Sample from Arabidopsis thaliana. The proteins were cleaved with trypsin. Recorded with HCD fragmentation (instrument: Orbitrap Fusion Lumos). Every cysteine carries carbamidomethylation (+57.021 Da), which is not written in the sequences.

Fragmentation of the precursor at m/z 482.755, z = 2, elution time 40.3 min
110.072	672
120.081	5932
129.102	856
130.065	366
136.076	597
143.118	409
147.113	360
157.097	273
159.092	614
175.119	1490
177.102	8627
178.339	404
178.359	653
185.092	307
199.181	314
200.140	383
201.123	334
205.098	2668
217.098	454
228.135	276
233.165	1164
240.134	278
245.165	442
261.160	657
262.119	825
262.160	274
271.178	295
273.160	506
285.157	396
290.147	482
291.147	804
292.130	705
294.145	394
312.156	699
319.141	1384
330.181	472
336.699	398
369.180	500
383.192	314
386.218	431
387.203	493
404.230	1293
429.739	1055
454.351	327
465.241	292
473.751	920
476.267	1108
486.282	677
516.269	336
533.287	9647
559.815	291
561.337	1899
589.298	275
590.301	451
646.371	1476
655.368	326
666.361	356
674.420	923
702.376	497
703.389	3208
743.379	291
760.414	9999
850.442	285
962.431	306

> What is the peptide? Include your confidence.
GFGGIGGMLR
Conf.: 0.99

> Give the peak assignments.
120.081 -> immonium F | 175.119 -> y1 | 177.102 -> a2 | 205.098 -> b2 | 228.135 -> internal-GGI | 262.119 -> b3 | 271.178 -> y2-NH3 | 285.157 -> internal-GGIG | 291.147 -> a4 | 319.141 -> b4 | 473.751 -> p-H2O 2+ | 476.267 -> y4 | 533.287 -> y5 | 646.371 -> y6 | 703.389 -> y7 | 760.414 -> y8

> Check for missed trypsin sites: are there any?
No, none.

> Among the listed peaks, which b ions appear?
b2, b3 and b4.

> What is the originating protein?
Eukaryotic peptide chain release factor subunit 1-2 (ERF1-2, Q9LPV8), residues 404 to 413.